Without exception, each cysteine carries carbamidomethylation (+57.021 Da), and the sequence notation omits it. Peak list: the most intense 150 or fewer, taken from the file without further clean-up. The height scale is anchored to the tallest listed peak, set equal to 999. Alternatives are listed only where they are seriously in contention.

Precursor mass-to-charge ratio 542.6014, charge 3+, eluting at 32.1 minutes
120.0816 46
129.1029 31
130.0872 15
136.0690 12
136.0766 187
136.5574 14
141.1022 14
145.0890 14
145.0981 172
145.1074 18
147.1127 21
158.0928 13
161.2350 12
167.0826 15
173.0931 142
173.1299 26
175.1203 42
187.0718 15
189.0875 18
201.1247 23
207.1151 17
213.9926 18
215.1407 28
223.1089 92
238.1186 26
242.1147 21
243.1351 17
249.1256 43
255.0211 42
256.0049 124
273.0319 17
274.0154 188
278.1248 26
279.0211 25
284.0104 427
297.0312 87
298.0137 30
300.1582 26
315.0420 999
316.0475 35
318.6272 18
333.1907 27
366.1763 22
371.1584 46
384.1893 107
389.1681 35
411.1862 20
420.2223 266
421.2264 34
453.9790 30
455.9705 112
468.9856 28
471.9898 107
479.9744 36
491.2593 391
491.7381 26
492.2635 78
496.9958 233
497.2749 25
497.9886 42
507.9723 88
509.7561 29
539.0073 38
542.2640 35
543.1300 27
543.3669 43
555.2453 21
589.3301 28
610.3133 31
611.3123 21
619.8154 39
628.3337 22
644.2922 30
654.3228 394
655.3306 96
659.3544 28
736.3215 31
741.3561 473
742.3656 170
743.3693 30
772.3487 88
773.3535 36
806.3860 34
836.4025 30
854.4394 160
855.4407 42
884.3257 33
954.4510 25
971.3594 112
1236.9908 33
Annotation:
ion	m/z
Imm-Y	136.0766
a(2)	145.0981
y(1)-NH3	158.0928
b(2)	173.0931
y(1)	175.1203
b(3)-H2O	242.1147
y(3)	333.1907
b(4)-H2O	371.1584
internal-PSAQ	384.1893
b(4)	389.1681
y(4)	420.2223
y(4) iso1	421.2264
y(5)	491.2593
y(5) iso1	492.2635
internal-PSAQL	497.2749
b(6)-H2O	555.2453
y(12)-H2O^2	610.3133
b(7)	644.2922
y(6)	654.3228
y(6) iso1	655.3306
y(7)	741.3561
y(7) iso1	742.3656
y(7) iso2	743.3693
b(8)	772.3487
b(8) iso1	773.3535
y(8)	854.4394
y(8) iso1	855.4407
b(10)-H2O	954.4510
Call: TASEPSAQLSYASTGR - 99%
Monoisotopic mass: 1624.7693 Da
Source protein: Exocyst complex component 4 (EXOC4, Q96A65)
Location: 408-423
Protein's organism: Homo sapiens
Measured neutral mass: 1624.782 Da

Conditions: The sample under study is from Homo sapiens. Protease used: trypsin. Fragmentation method: HCD.